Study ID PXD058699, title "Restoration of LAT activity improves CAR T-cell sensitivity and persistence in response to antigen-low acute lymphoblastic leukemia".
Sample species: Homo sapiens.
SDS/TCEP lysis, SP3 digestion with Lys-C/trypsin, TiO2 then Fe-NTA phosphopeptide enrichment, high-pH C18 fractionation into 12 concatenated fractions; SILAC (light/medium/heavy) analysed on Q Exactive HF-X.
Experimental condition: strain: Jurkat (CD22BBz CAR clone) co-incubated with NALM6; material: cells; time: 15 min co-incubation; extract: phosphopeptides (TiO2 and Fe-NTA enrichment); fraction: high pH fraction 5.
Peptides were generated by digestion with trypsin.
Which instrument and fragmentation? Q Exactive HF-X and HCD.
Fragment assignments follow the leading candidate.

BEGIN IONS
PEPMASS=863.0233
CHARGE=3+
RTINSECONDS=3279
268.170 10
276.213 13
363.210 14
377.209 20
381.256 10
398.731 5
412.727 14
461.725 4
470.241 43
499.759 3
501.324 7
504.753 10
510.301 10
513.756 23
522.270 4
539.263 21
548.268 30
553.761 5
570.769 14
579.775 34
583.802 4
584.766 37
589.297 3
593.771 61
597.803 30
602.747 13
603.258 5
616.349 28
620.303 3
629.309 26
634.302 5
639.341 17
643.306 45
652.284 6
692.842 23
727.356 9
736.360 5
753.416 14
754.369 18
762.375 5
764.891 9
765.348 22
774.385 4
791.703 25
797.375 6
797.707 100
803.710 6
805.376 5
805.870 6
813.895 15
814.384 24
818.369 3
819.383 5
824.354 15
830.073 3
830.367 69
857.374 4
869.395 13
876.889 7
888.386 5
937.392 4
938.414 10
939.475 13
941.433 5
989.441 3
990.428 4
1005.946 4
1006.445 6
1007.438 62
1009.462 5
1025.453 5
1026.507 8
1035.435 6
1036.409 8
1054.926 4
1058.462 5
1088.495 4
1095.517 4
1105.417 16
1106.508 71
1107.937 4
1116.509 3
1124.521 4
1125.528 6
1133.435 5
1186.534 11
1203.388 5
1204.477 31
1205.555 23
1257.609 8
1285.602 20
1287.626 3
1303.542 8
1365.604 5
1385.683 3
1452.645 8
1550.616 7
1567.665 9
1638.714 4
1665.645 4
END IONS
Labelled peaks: 268.17: y2; 381.26: y3; 510.30: y4; 639.34: y5; 754.37: y6; 869.40: y7; 1203.39: y9; 276.21: b2; 501.32: b4; 616.35: b5; 753.42: b6; 377.21: b6++; 412.73: b7++; 939.48: b8; 470.24: b8++; 1026.51: b9; 513.76: b9++; 1186.53: b10; 593.77: b10++; 1285.60: b11; 643.31: b11++; 692.84: b12++; 736.36: y6-H2O; 938.41: y8-H3PO4; 1105.42: y9-H3PO4; 1204.48: y10-H3PO4; 602.75: y10-H3PO4++; 1303.54: y11-H3PO4; 652.28: y11-H3PO4++; 1550.62: y13-H3PO4; 1665.65: y14-H3PO4; 461.73: b8-NH3++; 504.75: b9-H2O++; 584.77: b10-H2O++; 634.30: b11-H2O++; 727.36: b13-H3PO4++; 1054.93: b18-H3PO4++; 1257.61: a11; 830.37: prec-H3PO4+++
Matches:
- R(+6)LPQDHADSC(cam)VVS(ph)S(ph)DDEELSR(+6) [0.99]
Modified residues: a heavy SILAC label on R1, carbamidomethylation on C10, phosphorylation on S13, phosphorylation on S14 and a heavy SILAC label on R21 | Elemental formula: C84[13C]12H157N31O46P2S | Calculated monoisotopic mass: 2586.0498 Da | Precursor error: -0.6 ppm | Intensity explained: 47% | Cleavages seen: 16 of 20 | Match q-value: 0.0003 | From protein: E3 ubiquitin-protein ligase RNF4 (RNF4, P78317) | Neutral mass: 2586.048 Da